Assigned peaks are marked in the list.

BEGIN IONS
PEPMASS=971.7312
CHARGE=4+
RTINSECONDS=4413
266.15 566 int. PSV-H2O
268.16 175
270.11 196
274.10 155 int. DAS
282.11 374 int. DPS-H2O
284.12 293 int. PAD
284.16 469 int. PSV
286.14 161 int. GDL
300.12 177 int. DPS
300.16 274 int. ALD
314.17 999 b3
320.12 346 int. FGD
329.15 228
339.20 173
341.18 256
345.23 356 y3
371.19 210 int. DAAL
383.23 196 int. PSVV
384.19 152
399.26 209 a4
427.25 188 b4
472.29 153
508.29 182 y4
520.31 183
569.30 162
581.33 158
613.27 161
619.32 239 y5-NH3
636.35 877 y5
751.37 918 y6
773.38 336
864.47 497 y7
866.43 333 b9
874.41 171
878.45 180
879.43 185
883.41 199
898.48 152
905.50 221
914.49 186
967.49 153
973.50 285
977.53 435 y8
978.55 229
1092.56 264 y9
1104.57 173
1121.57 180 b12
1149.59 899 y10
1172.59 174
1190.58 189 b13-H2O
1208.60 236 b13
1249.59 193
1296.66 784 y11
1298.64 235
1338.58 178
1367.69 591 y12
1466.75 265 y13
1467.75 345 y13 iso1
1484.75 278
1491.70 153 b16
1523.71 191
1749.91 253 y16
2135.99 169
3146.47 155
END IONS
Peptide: LEAISTGGHPASSPADASDAALDPSVVAFGDLIDQYLGR (0.90)
Modifications: none; Elemental formula: C169H263N45O60; Theoretical neutral mass: 3882.8912 Da; Matched intensity: 68%; Bonds covered: 18 of 38; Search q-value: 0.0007; Observed mass: 3882.896 Da; Residues whose order the peaks leave open: L1-A3, S5-H9, P10-S12, P14-D16, A17-D23, P24-V26, L37-R39

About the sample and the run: Protease used: trypsin. The fragmentation method was HCD.